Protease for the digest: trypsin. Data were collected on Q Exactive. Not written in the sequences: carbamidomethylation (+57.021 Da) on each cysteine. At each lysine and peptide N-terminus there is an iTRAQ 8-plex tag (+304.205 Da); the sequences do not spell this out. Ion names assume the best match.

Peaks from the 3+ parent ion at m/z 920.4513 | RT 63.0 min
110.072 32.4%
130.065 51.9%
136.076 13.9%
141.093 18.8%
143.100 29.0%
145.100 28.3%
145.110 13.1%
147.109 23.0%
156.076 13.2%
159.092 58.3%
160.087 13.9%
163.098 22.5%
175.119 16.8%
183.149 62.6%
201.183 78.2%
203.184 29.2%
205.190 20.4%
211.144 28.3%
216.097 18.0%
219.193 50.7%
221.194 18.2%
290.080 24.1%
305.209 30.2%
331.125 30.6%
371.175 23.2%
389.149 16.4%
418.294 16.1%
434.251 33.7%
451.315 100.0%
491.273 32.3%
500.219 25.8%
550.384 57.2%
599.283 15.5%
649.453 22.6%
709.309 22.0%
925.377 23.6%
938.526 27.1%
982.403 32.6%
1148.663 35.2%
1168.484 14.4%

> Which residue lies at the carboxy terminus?
Lysine, i.e. K.

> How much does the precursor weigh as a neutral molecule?
In daltons, 2758.332, from (m/z − 1.00728) × 3.

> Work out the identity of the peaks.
[(451.315, "y1"), (550.384, "y2"), (649.453, "y3"), (938.526, "y5"), (1148.663, "y7"), (434.251, "b1"), (709.309, "b3"), (925.377, "b5"), (982.403, "b6"), (1168.484, "b7"), (331.125, "int TND"), (371.175, "int PIC"), (389.149, "int CEV"), (500.219, "int PICE"), (599.283, "int PICEV"), (159.092, "immonium W"), (305.209, "cleaved tag")]

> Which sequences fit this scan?
ECDTDGWTNDIPICEVVK, near certain, 99%

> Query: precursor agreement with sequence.
That is an error of -3.0 ppm, since the calculated m/z is 920.4541.